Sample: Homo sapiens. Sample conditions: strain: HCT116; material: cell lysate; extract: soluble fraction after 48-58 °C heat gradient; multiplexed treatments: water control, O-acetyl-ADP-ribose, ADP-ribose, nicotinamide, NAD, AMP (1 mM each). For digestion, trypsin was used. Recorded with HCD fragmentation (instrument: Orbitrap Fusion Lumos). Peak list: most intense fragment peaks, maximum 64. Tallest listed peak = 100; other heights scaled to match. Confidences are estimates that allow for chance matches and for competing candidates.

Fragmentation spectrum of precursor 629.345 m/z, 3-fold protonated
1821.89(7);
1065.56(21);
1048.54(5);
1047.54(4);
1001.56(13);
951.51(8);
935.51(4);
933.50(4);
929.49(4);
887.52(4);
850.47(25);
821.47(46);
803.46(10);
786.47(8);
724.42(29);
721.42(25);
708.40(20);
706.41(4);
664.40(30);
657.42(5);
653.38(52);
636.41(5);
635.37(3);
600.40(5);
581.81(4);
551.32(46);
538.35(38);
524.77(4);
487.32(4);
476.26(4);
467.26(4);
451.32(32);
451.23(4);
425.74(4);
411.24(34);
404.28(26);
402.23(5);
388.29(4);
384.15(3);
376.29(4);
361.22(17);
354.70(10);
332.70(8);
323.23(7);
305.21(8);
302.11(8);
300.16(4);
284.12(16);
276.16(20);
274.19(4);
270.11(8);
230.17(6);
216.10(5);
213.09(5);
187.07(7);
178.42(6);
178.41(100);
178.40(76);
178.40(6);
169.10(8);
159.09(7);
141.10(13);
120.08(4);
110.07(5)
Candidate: [+304.2071]-VM[+15.9949]LGETNPADSK[+304.2071] (99%)
Molecular formula: C68[13C]14H138N16[15N]4O27S | Calculated mass: 1885.0112 Da | Share of listed intensity explained: 61% | Bonds covered: 11 of 11 | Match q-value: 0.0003 | Precursor neutral mass: 1885.013 Da
Fragment ions: int. PA-CO (141.10) | int. PA (169.10) | int. GE (187.07) | int. TN (216.10) | int. PAD (284.12) | int. LGE (300.16) | cleaved tag (305.21) | a(1) (376.29) | y(5)-H2O++ (402.23) | b(1) (404.28) | y(5)++ (411.24) | y(1) (451.32) | b(2)-CH4SO (487.32) | y(2) (538.35) | b(2) (551.32) | b(3)-CH4SO (600.40) | y(3)-H2O (635.37) | a(3) (636.41) | y(3) (653.38) | b(4)-CH4SO (657.42) | b(3) (664.40) | y(4)-H2O (706.41) | b(4) (721.42) | y(4) (724.42) | b(5)-CH4SO (786.47) | y(5)-H2O (803.46) | y(5) (821.47) | b(5) (850.47) | b(6)-CH4SO (887.52) | b(6)-H2O (933.50) | y(6) (935.51) | b(6) (951.51) | b(7)-CH4SO (1001.56) | b(7)-H2O (1047.54) | b(7)-NH3 (1048.54) | b(7) (1065.56)